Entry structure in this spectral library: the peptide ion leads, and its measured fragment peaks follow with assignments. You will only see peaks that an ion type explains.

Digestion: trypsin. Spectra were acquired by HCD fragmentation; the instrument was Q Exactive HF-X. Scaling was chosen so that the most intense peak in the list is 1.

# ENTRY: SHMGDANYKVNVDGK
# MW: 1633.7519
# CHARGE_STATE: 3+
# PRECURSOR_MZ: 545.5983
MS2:
101.109(0.07) imm K
110.073(0.09) imm H
129.104(1.00) y1-H2O
130.088(0.41) y1-NH3
136.077(0.22) imm Y
147.115(0.83) y1
186.126(0.95) y2-H2O
187.110(0.05) y2-NH3
197.106(0.10) a2
204.137(0.49) y2
225.101(0.75) b2
319.166(0.11) y3
356.140(0.15) b3
516.588(0.08) y14(3+)
528.194(0.05) b5
532.281(0.14) y5
554.298(0.09) y10(2+)
631.349(0.29) y6
640.327(0.14) y12(2+)
705.846(0.20) y13(2+)
713.281(0.10) b7
759.447(0.08) y7
Confidence: almost certain

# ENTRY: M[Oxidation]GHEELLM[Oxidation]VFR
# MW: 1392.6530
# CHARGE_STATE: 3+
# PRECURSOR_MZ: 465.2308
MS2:
102.057(0.06) imm E
110.073(0.57) imm H
120.082(0.42) imm F
158.095(0.06) y1-NH3
175.121(0.28) y1
252.653(0.18) y4-CH4SO(2+)
284.655(0.10) y4(2+)
300.612(0.07) b5(2+)
305.166(0.11) y2-NH3
322.193(0.38) y2
341.195(0.15) y5(2+)
342.128(0.08) b3
421.261(0.89) y3
443.896(0.12) precursor-CH4SO(3+)
444.230(0.18) precursor-CH4SO(3+)+i
471.173(0.13) b4
504.300(0.95) y4-CH4SO
536.216(0.08) b5-CH4SO
568.298(1.00) y4
572.221(0.07) a5
600.215(0.51) b5
617.383(0.22) y5-CH4SO
649.299(0.21) b6-CH4SO
681.382(0.17) y5
685.306(0.12) a6
695.285(0.09) b6-H2O
713.303(0.80) b6
762.392(0.09) b7-CH4SO
826.385(0.21) b7
Confidence: almost certain

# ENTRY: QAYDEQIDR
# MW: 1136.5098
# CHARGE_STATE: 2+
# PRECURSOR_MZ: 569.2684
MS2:
101.073(0.11) a1
102.056(0.03) imm E
136.077(0.77) imm Y
172.110(0.18) a2
175.121(0.33) y1
182.095(0.24) b2-H2O
183.079(0.07) b2-NH3
200.106(0.13) b2
201.126(0.08) int ID-CO
229.121(0.04) int ID
245.080(0.09) int DE
279.101(0.12) int YD
290.150(0.21) y2
345.159(0.04) b3-H2O
346.143(0.06) b3-NH3
357.181(0.27) int QID
363.168(0.04) b3
403.236(0.16) y3
460.189(0.09) b4-H2O
461.169(0.09) b4-NH3
469.720(0.04) y7(2+)
514.269(0.03) y4-NH3
531.296(0.22) y4
560.264(1.00) precursor-H2O(2+)
642.327(0.06) y5-H2O
643.316(0.03) y5-NH3
660.341(0.35) y5
717.290(0.03) b6-H2O
757.354(0.05) y6-H2O
775.368(0.44) y6
938.434(0.45) y7
945.408(0.05) b8-H2O
1009.474(0.08) y8
Confidence: almost certain

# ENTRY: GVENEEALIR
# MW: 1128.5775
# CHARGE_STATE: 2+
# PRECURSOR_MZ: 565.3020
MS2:
102.057(0.23) imm E
129.104(1.00) a2
157.099(0.31) b2
175.121(0.37) y1
288.206(0.17) y2
401.290(0.13) y3
472.329(0.20) y4
730.417(0.15) y6
844.462(0.33) y7
955.488(0.09) b9
956.484(0.09) y8-NH3
973.509(0.26) y8
Confidence: almost certain